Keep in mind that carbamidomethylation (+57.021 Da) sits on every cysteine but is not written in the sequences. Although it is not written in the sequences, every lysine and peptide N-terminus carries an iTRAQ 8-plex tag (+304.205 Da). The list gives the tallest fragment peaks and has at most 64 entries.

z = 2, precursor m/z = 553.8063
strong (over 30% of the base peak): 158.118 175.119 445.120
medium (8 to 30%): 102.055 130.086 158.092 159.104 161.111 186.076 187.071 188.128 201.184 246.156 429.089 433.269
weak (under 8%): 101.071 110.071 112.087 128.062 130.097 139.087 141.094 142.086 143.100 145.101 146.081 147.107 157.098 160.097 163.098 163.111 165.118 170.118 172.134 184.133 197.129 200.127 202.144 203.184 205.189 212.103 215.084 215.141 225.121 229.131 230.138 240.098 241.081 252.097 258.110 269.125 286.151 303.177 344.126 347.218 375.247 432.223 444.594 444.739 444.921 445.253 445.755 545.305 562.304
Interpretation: QELGEAR (confident)
Monoisotopic mass: 1105.6034 Da
Fragment ions: imm Q = 101.071; imm E = 102.055; imm R-NH3 = 112.087; y1-NH3+ = 158.092; y1+ = 175.119; y2-NH3+ = 229.131; y2+ = 246.156; y4+ = 432.223; b1+ = 433.269; y5+ = 545.305; b2+ = 562.304

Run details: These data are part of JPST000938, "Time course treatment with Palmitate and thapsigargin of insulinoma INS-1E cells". The sample material stems from Rattus rattus. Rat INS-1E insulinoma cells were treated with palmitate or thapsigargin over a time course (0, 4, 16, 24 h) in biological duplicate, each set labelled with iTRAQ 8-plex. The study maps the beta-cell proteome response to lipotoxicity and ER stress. Experimental condition: material: INS-1E insulinoma cells; strain: INS-1E. The protein sample was treated with trypsin for digestion. Precursors were fragmented using HCD; instrument: LTQ Orbitrap Velos.